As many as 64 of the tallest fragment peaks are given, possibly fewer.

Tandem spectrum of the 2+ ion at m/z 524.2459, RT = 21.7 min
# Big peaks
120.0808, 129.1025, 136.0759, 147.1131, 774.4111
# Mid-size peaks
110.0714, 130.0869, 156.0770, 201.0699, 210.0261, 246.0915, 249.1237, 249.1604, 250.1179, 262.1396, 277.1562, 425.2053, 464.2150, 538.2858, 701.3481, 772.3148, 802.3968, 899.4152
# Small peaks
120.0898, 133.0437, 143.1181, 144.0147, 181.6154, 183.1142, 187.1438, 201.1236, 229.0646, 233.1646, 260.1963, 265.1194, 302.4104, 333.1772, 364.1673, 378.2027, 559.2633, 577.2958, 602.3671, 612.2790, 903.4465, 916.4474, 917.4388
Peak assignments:
147.11	y1
262.14	y2
425.21	y3
538.29	y4
701.35	y5
802.40	y6
916.45	y7
246.09	b2
129.10	y1-H2O
130.09	y1-NH3
899.42	y7-NH3
229.06	b2-NH3
249.16	internal-YL-CO
265.12	internal-TY
277.16	internal-YL
378.20	internal-TYL
136.08	immonium Y
ID: MNTYLYDK [secure]
Elemental formula: C47H70N10O15S | Calculated mass: 1046.4743 Da | Error: +2.8 ppm | Intensity explained: 54% | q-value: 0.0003 | Neutral mass: 1046.477 Da | Order taken from the database: none

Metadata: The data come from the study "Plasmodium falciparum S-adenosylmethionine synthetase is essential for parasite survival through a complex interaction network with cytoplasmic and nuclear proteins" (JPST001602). Recorded for this sample: organism: Plasmodium falciparum; strain: NF54; extract: streptavidin pull-down of biotinylated proteins; method: nanoLC-MS/MS Orbitrap Exploris 480 DDA positive mode. The proteins had been digested by trypsin. Fragmentation = HCD.